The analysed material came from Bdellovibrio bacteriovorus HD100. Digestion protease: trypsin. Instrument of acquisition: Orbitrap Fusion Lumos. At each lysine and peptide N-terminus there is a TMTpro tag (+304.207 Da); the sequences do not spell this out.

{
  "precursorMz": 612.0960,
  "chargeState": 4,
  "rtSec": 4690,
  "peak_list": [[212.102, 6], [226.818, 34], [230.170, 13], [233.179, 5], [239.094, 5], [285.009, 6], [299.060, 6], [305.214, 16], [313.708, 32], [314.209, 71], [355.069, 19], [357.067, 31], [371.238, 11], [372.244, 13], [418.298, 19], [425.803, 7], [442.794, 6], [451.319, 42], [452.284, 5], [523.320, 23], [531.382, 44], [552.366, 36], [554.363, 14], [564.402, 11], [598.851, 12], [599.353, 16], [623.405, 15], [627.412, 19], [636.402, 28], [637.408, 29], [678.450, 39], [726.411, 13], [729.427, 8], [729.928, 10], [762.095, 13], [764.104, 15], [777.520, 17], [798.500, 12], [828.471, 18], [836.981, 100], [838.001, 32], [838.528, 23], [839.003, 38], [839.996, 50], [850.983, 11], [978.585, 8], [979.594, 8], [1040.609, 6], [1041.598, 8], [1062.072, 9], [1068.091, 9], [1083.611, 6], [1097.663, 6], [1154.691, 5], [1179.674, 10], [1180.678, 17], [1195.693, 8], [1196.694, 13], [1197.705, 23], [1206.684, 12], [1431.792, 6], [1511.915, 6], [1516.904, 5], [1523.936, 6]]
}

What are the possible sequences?
LIFVSNPNNPTGTYATK - secure

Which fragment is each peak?
* 305.214 = tag ion
* 418.298 = b1
* 451.319 = y1
* 531.382 = b2
* 552.366 = y2
* 623.405 = y3
* 678.450 = b3
* 777.520 = b4
* 978.585 = b6
* 979.594 = b6 isotope

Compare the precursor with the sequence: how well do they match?
Expected m/z 612.0963; deviation -0.5 ppm.

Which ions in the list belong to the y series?
y1, y2 and y3.

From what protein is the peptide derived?
Histidinol-phosphate aminotransferase (hisC, P60998), residues 159 to 175.

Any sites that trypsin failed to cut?
No missed sites.